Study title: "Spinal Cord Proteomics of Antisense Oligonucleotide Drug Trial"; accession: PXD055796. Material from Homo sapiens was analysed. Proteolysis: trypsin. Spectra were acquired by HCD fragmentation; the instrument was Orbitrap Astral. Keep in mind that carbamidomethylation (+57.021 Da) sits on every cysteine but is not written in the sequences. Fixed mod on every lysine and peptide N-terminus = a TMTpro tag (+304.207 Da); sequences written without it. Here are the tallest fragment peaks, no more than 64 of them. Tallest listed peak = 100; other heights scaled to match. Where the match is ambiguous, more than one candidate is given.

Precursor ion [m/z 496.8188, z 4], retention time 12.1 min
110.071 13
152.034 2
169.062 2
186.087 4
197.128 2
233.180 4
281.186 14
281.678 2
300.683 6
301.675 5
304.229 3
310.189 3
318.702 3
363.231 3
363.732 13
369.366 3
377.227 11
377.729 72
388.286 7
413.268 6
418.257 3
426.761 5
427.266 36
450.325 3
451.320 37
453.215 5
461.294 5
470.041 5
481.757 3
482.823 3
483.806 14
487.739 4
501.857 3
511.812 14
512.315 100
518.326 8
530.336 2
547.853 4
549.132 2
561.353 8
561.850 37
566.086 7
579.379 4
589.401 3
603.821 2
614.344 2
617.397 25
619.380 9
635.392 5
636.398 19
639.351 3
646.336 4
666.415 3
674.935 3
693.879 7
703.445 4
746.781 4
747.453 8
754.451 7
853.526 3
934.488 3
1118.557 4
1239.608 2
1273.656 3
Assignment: VNVHVLGVLLGQK 0.99
Bond coverage: 10 of 12; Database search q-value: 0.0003; From protein: Superkiller complex protein 3 (SKIC3, Q6PGP7); Position in protein: 735-747; Taxon: Homo sapiens; Measured neutral mass: 1983.246 Da
Matched peaks: {"immonium H": 110.07, "internal-GQ": 186.09, "y2-NH3++": 281.68, "y3-NH3++": 310.19, "y3++": 318.70, "b4++": 377.73, "b5-H2O++": 418.26, "b5++": 427.27, "y1": 451.32, "b6++": 483.81, "b7++": 512.32, "b2": 518.33, "b8++": 561.85, "y2": 579.38, "a3": 589.40, "b3": 617.40, "y3-NH3": 619.38, "y3": 636.40, "b10-NH3++": 666.42, "b10++": 674.94, "b11++": 703.45, "b4": 754.45, "b5": 853.53}